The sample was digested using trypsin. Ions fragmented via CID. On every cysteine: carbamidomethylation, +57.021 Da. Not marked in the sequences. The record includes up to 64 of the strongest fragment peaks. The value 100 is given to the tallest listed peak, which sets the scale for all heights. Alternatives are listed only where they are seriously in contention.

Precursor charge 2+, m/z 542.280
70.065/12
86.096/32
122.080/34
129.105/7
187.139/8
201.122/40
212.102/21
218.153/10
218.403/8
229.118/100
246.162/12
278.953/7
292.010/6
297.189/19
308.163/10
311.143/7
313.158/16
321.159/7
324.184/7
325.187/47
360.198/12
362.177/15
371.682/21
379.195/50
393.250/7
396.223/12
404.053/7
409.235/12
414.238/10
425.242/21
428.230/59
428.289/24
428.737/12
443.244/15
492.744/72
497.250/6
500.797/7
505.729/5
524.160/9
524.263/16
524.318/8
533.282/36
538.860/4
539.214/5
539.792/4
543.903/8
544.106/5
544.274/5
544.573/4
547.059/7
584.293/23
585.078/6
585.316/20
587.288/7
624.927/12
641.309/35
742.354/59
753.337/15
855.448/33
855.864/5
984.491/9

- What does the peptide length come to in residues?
  Residues: 10.

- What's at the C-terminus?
  Arginine [R].

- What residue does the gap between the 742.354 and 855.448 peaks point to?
  They sit 113.094 apart, and that matches leucine or isoleucine (L/I) (residue mass 113.084).

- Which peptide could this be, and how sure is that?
  VELTGSHNAR (firm, 99%)

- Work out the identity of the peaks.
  {"y3": 360.198, "y4": 497.250, "y5": 584.293, "y6": 641.309, "y6^2": 321.159, "y7": 742.354, "y7^2": 371.682, "y8": 855.448, "y8^2": 428.230, "y9": 984.491, "y9^2": 492.744, "b2": 229.118, "b4": 443.244, "b4-18": 425.242, "a2": 201.122, "precursor-18^2": 533.282, "immonium L/I": 86.096}

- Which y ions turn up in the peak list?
  y3, y4, y5, y6, y7, y8 and y9.

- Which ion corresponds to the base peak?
  For m/z 229.118, the assignment is b2: the first 2 residues (VE), charge 1+.